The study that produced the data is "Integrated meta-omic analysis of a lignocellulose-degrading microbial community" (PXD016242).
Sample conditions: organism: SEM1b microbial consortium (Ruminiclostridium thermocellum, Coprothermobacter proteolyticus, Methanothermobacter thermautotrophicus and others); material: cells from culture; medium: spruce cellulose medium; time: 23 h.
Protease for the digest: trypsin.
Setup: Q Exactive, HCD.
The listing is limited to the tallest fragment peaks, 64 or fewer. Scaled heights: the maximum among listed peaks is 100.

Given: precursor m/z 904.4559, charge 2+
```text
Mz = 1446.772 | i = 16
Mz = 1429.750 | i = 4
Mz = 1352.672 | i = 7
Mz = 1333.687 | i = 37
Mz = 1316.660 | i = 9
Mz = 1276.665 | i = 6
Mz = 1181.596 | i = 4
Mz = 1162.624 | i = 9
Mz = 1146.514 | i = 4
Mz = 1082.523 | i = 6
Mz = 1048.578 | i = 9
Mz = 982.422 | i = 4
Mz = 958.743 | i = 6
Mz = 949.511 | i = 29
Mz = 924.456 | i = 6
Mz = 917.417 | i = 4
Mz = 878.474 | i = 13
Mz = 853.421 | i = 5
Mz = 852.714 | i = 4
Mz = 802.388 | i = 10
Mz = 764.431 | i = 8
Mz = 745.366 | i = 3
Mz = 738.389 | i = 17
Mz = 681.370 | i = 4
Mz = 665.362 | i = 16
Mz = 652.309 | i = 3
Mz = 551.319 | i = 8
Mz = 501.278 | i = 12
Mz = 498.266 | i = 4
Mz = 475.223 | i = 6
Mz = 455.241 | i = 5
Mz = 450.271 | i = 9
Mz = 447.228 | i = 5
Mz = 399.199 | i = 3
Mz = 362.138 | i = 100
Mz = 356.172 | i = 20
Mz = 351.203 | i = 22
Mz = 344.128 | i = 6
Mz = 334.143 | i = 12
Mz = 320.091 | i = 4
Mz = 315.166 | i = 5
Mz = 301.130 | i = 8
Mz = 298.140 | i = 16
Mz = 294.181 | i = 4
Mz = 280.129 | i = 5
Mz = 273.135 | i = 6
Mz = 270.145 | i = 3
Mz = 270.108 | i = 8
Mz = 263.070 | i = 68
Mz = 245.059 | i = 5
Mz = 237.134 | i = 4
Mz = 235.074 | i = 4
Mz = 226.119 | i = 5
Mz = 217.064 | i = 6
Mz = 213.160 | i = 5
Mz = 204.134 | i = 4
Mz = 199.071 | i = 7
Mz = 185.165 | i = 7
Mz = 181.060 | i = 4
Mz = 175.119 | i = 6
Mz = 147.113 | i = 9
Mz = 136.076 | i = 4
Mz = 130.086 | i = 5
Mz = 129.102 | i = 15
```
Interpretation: M(ox)DVIGNNVANVNTVGFK 99%
Theoretical neutral mass: 1806.8934 Da | Share of listed intensity explained: 71% | Protein: Flagellar hook protein FlgE (Cthe_0474, A3DCN3) | Measured neutral mass: 1806.897 Da
Ion assignments: 129.102 y1-H2O, 130.086 y1-NH3, 147.113 y1, 185.165 internal-VI-CO, 199.071 b2-CH4SO, 213.160 internal-VI, 235.074 a2, 245.059 b2-H2O, 263.070 b2, 294.181 y2, 298.140 b3-CH4SO, 315.166 internal-VNT, 334.143 a3, 344.128 b3-H2O, 351.203 y3, 362.138 b3, 399.199 internal-IGNN, 447.228 a4, 450.271 y4, 475.223 b4, 551.319 y5, 665.362 y6, 764.431 y7, 878.474 y8, 949.511 y9, 1048.578 y10, 1162.624 y11, 1276.665 y12, 1316.660 y13-NH3, 1333.687 y13, 1429.750 y14-NH3, 1446.772 y14